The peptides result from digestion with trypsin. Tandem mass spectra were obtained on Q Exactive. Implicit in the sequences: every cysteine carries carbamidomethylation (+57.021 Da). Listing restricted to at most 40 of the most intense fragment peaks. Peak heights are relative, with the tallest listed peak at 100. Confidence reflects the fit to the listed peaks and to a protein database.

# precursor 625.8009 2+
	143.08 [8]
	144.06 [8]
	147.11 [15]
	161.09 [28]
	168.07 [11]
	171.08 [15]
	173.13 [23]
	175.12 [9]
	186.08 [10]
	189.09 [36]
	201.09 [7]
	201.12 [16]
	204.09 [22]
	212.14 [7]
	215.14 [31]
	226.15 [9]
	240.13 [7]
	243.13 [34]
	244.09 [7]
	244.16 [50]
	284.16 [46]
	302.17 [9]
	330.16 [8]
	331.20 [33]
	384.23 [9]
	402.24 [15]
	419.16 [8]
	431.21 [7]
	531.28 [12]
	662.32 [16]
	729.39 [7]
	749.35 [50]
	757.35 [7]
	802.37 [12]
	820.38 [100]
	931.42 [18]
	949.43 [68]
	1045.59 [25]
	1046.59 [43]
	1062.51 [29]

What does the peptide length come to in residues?
The peptide has 12 residues.

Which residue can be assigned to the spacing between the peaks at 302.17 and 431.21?
Subtraction gives 129.04, which matches the residue mass of glutamate (E) (129.04).

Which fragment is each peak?
m/z 147.11: y1
m/z 244.16: y2
m/z 331.20: y3
m/z 402.24: y4
m/z 531.28: y5
m/z 662.32: y6
m/z 749.35: y7
m/z 820.38: y8
m/z 949.43: y9
m/z 1062.51: y10
m/z 189.09: b2
m/z 302.17: b3
m/z 431.21: b4
m/z 226.15: y2-H2O
m/z 384.23: y4-H2O
m/z 802.37: y8-H2O
m/z 931.42: y9-H2O
m/z 171.08: b2-H2O
m/z 284.16: b3-H2O
m/z 161.09: a2
m/z 173.13: internal SL-CO
m/z 201.09: internal EA
m/z 201.12: internal SL
m/z 215.14: internal LE-CO
m/z 243.13: internal LE
m/z 330.16: internal SLE
m/z 419.16: internal EASM

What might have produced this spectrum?
1. TSLEASMEASPK: confident, 99%

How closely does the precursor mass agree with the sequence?
Theoretical m/z 625.8003; mass error +1.0 ppm.

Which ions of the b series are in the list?
b2, b3 and b4.

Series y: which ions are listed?
y1, y2, y3, y4, y5, y6, y7, y8, y9 and y10.

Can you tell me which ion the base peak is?
Assignment for m/z 820.38: y8, i.e. the last 8 residues (ASMEASPK), charge 1+.